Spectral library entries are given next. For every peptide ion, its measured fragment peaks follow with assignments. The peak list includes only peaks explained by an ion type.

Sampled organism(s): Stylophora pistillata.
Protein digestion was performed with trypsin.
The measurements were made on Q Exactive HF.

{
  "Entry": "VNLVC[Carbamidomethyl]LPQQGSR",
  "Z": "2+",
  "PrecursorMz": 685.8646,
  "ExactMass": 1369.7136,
  "ms2": [[101.071,35,"immonium Q"],[133.043,102,"immonium C(cam)"],[175.119,190,"y1"],[197.092,52,"b2-NH3"],[200.139,109,"internal NL-CO"],[214.118,855,"b2"],[226.118,29,"internal PQ"],[228.134,99,"internal NL"],[260.106,57,"internal VC[Carbamidomethyl]"],[319.171,61,"y3"],[327.202,567,"b3"],[373.190,97,"internal LVC[Carbamidomethyl]"],[487.233,47,"internal NLVC[Carbamidomethyl]"],[655.314,61,"y6-NH3"],[672.342,781,"y6"],[785.427,242,"y7"],[945.455,1000,"y8"],[1044.522,329,"y9"],[1157.607,98,"y10"]]
}
Probability: 99%